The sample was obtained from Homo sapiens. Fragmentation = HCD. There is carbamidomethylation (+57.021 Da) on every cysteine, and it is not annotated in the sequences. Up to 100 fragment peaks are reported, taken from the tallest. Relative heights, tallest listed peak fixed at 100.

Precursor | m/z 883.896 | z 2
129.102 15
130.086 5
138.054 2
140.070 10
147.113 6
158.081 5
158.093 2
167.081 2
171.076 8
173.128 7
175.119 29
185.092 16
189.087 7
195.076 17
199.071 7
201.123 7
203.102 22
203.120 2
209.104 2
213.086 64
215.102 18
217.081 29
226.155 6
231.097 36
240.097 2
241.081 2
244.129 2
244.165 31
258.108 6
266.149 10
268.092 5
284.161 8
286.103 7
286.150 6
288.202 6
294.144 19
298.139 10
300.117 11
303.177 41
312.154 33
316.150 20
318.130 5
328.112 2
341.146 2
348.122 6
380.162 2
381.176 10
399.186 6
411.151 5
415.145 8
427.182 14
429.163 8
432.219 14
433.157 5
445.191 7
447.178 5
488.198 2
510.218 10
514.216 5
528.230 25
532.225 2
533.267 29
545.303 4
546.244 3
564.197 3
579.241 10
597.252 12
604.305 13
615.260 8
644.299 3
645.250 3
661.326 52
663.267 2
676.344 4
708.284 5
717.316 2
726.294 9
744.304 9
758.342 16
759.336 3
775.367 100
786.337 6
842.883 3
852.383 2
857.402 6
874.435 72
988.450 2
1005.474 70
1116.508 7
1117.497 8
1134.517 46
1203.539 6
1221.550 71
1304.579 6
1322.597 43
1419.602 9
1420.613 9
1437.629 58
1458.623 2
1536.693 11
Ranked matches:
* ETVDTSEMVNGATEQR - near certain, 99%
Molecular formula: C69H115N21O31S | Share of listed intensity explained: 78% | From protein: Spectrin beta chain, non-erythrocytic 1 (SPTBN1, Q01082) | Species: Homo sapiens | Precursor neutral mass: 1765.777 Da | Stretches of unproven order: E1-T2
Matched peaks: y(1)-NH3 = 158.09; internal TS-H2O = 171.08; internal TV-CO = 173.13; y(1) = 175.12; internal TS = 189.09; internal DT-H2O = 199.07; internal TV = 201.12; a(2) = 203.10; b(2)-H2O = 213.09; internal VD = 215.10; internal DT = 217.08; b(2) = 231.10; internal EQ-H2O = 240.10; internal EQ = 258.11; y(2)-NH3 = 286.15; internal TVD-H2O = 298.14; internal TSE-H2O = 300.12; y(2) = 303.18; b(3)-H2O = 312.15; internal TVD = 316.15; internal TSE = 318.13; internal SEM = 348.12; b(4)-H2O = 427.18; y(3) = 432.22; internal DTSE = 433.16; b(4) = 445.19; b(5)-H2O = 528.23; y(4) = 533.27; b(5) = 546.24; y(5) = 604.31; b(6)-H2O = 615.26; y(6)-NH3 = 644.30; y(6) = 661.33; b(7)-H2O = 744.30; y(7)-NH3 = 758.34; y(7) = 775.37; y(8)-NH3 = 857.40; y(8) = 874.44; y(9)-NH3 = 988.45; y(9) = 1005.47; y(10)-H2O = 1116.51; y(10)-NH3 = 1117.50; y(10) = 1134.52; y(11)-H2O = 1203.54; y(11) = 1221.55; y(12)-H2O = 1304.58; y(12) = 1322.60; y(13)-H2O = 1419.60; y(13)-H2O 13C = 1420.61; y(13) = 1437.63; y(14) = 1536.69